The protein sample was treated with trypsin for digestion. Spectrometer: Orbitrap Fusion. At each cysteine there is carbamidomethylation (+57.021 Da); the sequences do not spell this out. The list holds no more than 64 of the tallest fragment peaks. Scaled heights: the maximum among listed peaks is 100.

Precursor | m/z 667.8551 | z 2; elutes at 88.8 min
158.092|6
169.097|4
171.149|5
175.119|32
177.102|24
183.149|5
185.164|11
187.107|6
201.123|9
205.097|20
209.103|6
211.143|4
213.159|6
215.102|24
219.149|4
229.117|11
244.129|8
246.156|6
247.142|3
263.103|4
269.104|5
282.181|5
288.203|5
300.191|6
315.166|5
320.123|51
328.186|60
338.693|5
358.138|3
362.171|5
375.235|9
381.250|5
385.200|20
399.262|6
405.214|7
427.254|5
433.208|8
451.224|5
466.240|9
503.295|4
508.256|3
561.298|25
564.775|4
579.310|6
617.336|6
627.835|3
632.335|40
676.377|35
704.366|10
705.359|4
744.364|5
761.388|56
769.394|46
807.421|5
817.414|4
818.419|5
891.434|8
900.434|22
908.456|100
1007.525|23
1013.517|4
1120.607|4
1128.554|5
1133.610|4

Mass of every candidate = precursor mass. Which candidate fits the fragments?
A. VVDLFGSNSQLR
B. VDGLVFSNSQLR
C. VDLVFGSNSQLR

Selected: C, VDLVFGSNSQLR. In terms of matched b and y ions, the counts are 8 for A, 7 for B and 12 for C.

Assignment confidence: almost certain
Interpreted peaks:
* 175.119 = y1 +R
* 288.203 = y2 +L
* 503.295 = y4 +SQ
* 617.336 = y5 +N
* 704.366 = y6 +S
* 761.388 = y7 +G
* 908.456 = y8 +F
* 1007.525 = y9 +V
* 1120.607 = y10 +L
* 215.102 = b2 +VD
* 328.186 = b3 +L
* 427.254 = b4 +V
* 158.092 = y1-NH3
* 744.364 = y7-NH3
* 891.434 = y8-NH3
* 187.107 = a2
* 300.191 = a3
* 399.262 = a4
* 177.102 = FG-CO internal
* 185.164 = LV-CO internal
* 201.123 = DL-CO internal
* 205.097 = FG internal
* 213.159 = LV internal
* 219.149 = VF-CO internal
* 229.117 = DL internal
* 247.142 = VF internal